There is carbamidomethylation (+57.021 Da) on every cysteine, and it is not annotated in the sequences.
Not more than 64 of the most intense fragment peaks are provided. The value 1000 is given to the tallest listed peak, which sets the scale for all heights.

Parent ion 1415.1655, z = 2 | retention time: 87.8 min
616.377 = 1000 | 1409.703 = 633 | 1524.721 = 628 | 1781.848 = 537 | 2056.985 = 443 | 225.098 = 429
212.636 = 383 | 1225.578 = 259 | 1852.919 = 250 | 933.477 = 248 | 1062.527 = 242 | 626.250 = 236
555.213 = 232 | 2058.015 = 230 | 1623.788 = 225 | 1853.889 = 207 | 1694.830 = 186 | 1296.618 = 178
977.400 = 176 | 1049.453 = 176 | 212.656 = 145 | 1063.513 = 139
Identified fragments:
  616.377 y(6)
  933.477 y(9)
  1062.527 y(10)
  1225.578 y(11)
  1296.618 y(12)
  1409.703 y(13)
  1524.721 y(14)
  1623.788 y(15)
  1694.830 y(16)
  1781.848 y(17)
  1852.919 y(18)
  2056.985 y(20)
  225.098 b(2)
  555.213 b(6)
  626.250 b(7)
  977.400 b(10)
Putative peptide: SHGGTDAFGFASAVDLAYEMADSGLIAR, 99%
Mods: none
Chemical formula: C123H185N33O42S
Theoretical neutral mass: 2828.3076 Da
Explained intensity: 82%
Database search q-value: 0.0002
Precursor neutral mass: 2828.316 Da
Residues the ladder does not order: S1-H2, G3-D6, G9-F10, M20-D22, S23-R28

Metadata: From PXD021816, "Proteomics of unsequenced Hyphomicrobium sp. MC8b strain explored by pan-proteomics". Taxon: Hyphomicrobium sp. MC8b. Sample conditions: strain: MC8b; material: cells; medium: mineral minimal medium; time: exponential phase; genome: PRJEB40967. Proteins were cut into peptides with trypsin. Instrument: Q Exactive HF.